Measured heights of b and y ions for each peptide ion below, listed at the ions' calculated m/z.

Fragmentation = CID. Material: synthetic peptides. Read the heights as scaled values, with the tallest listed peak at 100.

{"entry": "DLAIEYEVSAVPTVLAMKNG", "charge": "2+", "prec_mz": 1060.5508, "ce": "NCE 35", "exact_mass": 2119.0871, "masses": [318.1772, 449.2177, 520.2548, 542.2820, 633.3389, 705.3454, 732.4073, 789.9135, 833.4550, 834.3880, 854.4348, 910.9767, 930.5077, 933.4564, 946.4953, 966.0134, 1003.0374, 1020.4884, 1023.0348, 1029.5762, 1091.5255, 1100.6133, 1187.6453, 1190.5940, 1286.7137, 1287.6467, 1415.7562, 1487.7628, 1578.8196, 1600.8469, 1671.8840, 1707.8622, 1802.9244], "heights": [2, 4, 7, 2, 12, 3, 3, 1, 1, 7, 2, 2, 100, 18, 1, 2, 9, 11, 6, 36, 12, 15, 28, 58, 8, 3, 5, 6, 3, 6, 4, 2, 4], "label": ["y3", "y4", "y5", "b5", "y6", "b6", "y7", "y15(2+)", "y8", "b7", "y16(2+)", "y17(2+)", "y9", "b8", "y18(2+)", "b18(2+)", "y19(2+)", "b9", "b19(2+)", "y10", "b10", "y11", "y12", "b11", "y13", "b12", "y14", "b14", "y15", "b15", "b16", "y16", "b17"]}

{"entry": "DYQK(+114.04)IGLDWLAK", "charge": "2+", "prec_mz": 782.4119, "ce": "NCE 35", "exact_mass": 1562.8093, "masses": [279.0975, 331.2340, 407.1561, 466.7455, 517.3133, 579.3375, 617.2986, 632.3402, 643.3668, 649.2940, 709.3591, 724.8984, 745.4243, 762.3781, 802.4457, 819.3995, 915.5298, 932.4836, 1047.5105, 1157.6677, 1233.5898, 1285.7263, 1346.6740, 1417.7111], "heights": [2, 4, 7, 5, 22, 4, 2, 23, 17, 16, 3, 50, 14, 41, 100, 5, 47, 9, 10, 21, 4, 2, 7, 10], "label": ["b2", "y3", "b3", "b7(2+)", "y4", "y9(2+)", "b9(2+)", "y5", "y10(2+)", "b4", "b11(2+)", "y11(2+)", "y6", "b5", "y7", "b6", "y8", "b7", "b8", "y9", "b9", "y10", "b10", "b11"]}

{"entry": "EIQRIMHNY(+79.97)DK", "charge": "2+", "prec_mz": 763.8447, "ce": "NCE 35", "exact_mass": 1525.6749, "masses": [262.1397, 454.7422, 500.7015, 505.1694, 511.7636, 527.2936, 578.7521, 619.2123, 633.2785, 640.3777, 642.7814, 690.7919, 699.3234, 756.2712, 771.4182, 887.3117, 908.4771, 1000.3958, 1022.5200, 1156.4969, 1265.5497, 1380.5767], "heights": [4, 1, 2, 23, 6, 14, 10, 34, 21, 34, 26, 100, 37, 30, 25, 24, 32, 9, 15, 3, 7, 5], "label": ["y2", "b7(2+)", "y7(2+)", "y3", "b8(2+)", "b4", "y8(2+)", "y4", "b9(2+)", "b5", "y9(2+)", "b10(2+)", "y10(2+)", "y5", "b6", "y6", "b7", "y7", "b8", "y8", "b9", "b10"]}

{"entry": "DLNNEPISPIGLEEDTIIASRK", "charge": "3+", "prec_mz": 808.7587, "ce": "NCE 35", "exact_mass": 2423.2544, "masses": [457.2041, 586.2467, 666.3619, 771.4303, 796.3835, 814.9464, 871.4883, 920.0148, 984.5360, 1032.5684, 1041.5575, 1098.5790], "heights": [1, 14, 2, 7, 2, 3, 2, 100, 9, 1, 8, 3], "label": ["b4", "b5", "y12(2+)", "y14(2+)", "b7", "y15(2+)", "y16(2+)", "y17(2+)", "y18(2+)", "y9", "y19(2+)", "y20(2+)"]}

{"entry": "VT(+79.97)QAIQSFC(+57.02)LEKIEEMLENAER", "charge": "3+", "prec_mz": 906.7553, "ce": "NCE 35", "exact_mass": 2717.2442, "masses": [281.0897, 304.1616, 375.1987, 409.1483, 480.1854, 489.2416, 496.2293, 593.2695, 617.2926, 618.2842, 681.3401, 721.3280, 731.3682, 743.3440, 745.8614, 799.8860, 802.4034, 808.3600, 862.4088, 864.4073, 882.4188, 928.9286, 955.4285, 955.9529, 991.4513, 994.4489, 999.4690, 1050.9910, 1063.4983, 1115.4591, 1120.4939, 1155.5588, 1172.5337, 1208.0522, 1219.5881, 1228.5432, 1233.5780, 1272.5735, 1310.0952, 1357.5858, 1485.6808], "heights": [1, 6, 7, 3, 5, 32, 10, 7, 3, 62, 24, 5, 40, 6, 10, 7, 12, 14, 45, 17, 26, 5, 1, 18, 42, 12, 66, 4, 84, 12, 100, 49, 5, 9, 21, 4, 13, 5, 3, 4, 2], "label": ["b2", "y2", "y3", "b3", "b4", "y4", "y8(2+)", "b5", "y10(2+)", "y5", "y11(2+)", "b6", "y6", "b12(2+)", "y12(2+)", "b13(2+)", "y13(2+)", "b7", "y7", "b14(2+)", "y14(2+)", "b15(2+)", "b8", "y15(2+)", "y8", "b16(2+)", "y16(2+)", "b17(2+)", "y17(2+)", "b9", "y9", "y19(2+)", "b19(2+)", "b20(2+)", "y20(2+)", "b10", "y10", "b21(2+)", "y21(2+)", "b11", "b12"]}

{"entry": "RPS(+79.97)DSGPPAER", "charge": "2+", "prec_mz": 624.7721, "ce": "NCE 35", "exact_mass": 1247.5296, "masses": [175.1190, 254.1611, 304.1616, 340.6236, 357.1825, 414.6960, 421.1595, 472.2514, 473.1949, 498.1951, 536.1865, 537.7162, 546.7215, 569.3042, 680.2399, 713.3577, 828.3846, 874.3455, 945.3826, 995.3830, 1074.4252, 1092.4358], "heights": [2, 92, 4, 2, 1, 1, 3, 3, 2, 3, 30, 2, 19, 27, 8, 55, 26, 1, 7, 100, 8, 4], "label": ["y1", "b2", "y2", "b6(2+)", "y7(2+)", "y8(2+)", "b3", "y4", "b9(2+)", "y9(2+)", "b4", "b10(2+)", "y10(2+)", "y5", "b6", "y7", "y8", "b8", "b9", "y9", "b10", "y10"]}